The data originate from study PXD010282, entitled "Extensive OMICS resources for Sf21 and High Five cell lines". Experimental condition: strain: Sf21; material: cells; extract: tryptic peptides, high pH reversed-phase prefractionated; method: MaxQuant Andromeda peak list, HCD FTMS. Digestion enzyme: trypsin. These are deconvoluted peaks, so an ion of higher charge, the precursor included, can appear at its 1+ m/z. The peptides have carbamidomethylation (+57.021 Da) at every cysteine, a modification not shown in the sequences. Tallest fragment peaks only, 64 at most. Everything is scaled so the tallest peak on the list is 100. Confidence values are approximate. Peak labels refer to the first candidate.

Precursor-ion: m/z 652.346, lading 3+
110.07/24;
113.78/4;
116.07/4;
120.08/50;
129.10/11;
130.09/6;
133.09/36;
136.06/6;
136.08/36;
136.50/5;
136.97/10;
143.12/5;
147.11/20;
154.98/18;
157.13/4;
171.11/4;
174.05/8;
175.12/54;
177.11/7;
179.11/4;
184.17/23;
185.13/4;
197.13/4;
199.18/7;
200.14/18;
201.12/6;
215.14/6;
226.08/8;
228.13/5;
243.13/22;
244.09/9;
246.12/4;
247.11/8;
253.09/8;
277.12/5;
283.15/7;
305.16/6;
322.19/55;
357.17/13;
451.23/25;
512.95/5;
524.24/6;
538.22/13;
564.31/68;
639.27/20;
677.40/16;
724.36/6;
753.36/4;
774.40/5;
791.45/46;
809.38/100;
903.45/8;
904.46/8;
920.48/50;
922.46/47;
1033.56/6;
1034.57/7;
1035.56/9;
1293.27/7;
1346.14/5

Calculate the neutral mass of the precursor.
Using (m/z − 1.00728) × 3, the mass is 1954.016 Da.

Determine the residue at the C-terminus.
It is arginine (R).

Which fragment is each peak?
y1 +R = 175.12, y2 +F = 322.19, y3 +E = 451.23, y4 +I = 564.31, y5 +L = 677.40, y6 +N = 791.45, y7 +E = 920.48, y8 +I = 1033.56, b5 = 538.22, b6 +T = 639.27, b8 +LG = 809.38, b9 +I = 922.46, b10 +I = 1035.56, y2-17 = 305.16, y6-17 = 774.40, y7-17 = 903.45, b9-18 = 904.46, internal AV-28 = 143.12, internal AV = 171.11, internal TL-18 = 197.13, internal NL-28 = 200.14, internal TL = 215.14, internal EN-18 = 226.08, internal NL = 228.13, internal IE = 243.13, internal EN = 244.09, internal HD = 253.09, internal EF = 277.12, internal IEN = 357.17, H immonium = 110.07, F immonium = 120.08

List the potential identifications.
- DAVHDTLGIIENLIEFR [99%]

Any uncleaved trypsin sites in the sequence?
No missed cleavages.

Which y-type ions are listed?
y1, y2, y3, y4, y5, y6, y7 and y8.

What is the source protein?
Beta-catenin-like protein 1 (SFRICE_000404, A0A2H1WDF2, Spodoptera frugiperda), residues 225 to 241; number of other genes with the same peptide: 1.

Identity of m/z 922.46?
The signal at m/z 922.46 is annotated b9: the first 9 residues (DAVHDTLGI), charge 1+.